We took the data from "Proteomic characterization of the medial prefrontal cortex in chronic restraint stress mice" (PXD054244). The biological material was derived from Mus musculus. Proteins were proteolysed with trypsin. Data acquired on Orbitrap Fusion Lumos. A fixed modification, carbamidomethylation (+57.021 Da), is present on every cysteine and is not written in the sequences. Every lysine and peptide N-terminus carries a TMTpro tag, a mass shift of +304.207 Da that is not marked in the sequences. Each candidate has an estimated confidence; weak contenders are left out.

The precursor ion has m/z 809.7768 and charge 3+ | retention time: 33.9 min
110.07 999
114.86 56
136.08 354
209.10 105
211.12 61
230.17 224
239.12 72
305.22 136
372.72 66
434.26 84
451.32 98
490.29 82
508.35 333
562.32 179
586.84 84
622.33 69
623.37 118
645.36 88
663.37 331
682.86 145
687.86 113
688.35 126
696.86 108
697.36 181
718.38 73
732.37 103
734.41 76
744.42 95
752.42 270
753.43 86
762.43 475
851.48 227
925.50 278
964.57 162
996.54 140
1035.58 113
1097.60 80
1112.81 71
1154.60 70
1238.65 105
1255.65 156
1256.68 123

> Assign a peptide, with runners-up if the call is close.
EGATVYATGTHALVEDGK
Est. probability: 0.99

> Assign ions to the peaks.
Imm-H at 110.07 | Imm-Y at 136.08 | internal HA at 209.10 | whole tag at 305.22 | b1 at 434.26 | y1 at 451.32 | y2 at 508.35 | b3 at 562.32 | y8++ at 586.84 | y3 at 623.37 | b4-H2O at 645.36 | b4 at 663.37 | b11-H2O++ at 687.86 | b11++ at 696.86 | b11++ isotope at 697.36 | b12++ at 732.37 | y4-H2O at 734.41 | b5-H2O at 744.42 | y4 at 752.42 | b5 at 762.43 | y5 at 851.48 | b6 at 925.50 | y6 at 964.57 | b7 at 996.54 | y7 at 1035.58 | b8 at 1097.60 | b9 at 1154.60 | b10 at 1255.65 | y9-NH3 at 1256.68